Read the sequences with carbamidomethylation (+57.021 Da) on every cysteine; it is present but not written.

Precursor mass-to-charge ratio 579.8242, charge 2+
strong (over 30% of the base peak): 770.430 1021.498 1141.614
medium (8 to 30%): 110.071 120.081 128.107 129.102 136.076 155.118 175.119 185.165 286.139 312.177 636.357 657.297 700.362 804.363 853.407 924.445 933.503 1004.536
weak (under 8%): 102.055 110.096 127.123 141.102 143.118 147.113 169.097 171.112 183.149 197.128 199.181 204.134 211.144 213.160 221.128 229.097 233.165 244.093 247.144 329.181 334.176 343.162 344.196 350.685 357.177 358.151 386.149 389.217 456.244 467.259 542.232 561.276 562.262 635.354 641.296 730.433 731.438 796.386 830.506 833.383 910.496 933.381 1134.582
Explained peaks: 175.119 is y1 +R | 770.430 is y6 | 933.503 is y7 +Y | 1004.536 is y8 +A | 155.118 is b1 +(+26.02)-K | 389.217 is b3 +AY | 334.176 is b6-H2O^2 | 127.123 is a1 | 136.076 is Imm-Y
ID: (+26.02)-KAYPQAWIR (prob. 30%)
Observed mass: 1157.634 Da

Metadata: The biological source of the sample is Nicotiana benthamiana. Recorded for this sample: material: leaf nuclear fractions and isolated Cajal bodies; extract: fluorescence-activated sorted nuclei and particles, crosslink reversed; method: label-free, Orbitrap Exploris 480, top20 HCD; pooled peak list. Proteins were cut into peptides with trypsin. Fragments with a clear isotope pattern were recalculated as singly charged ions.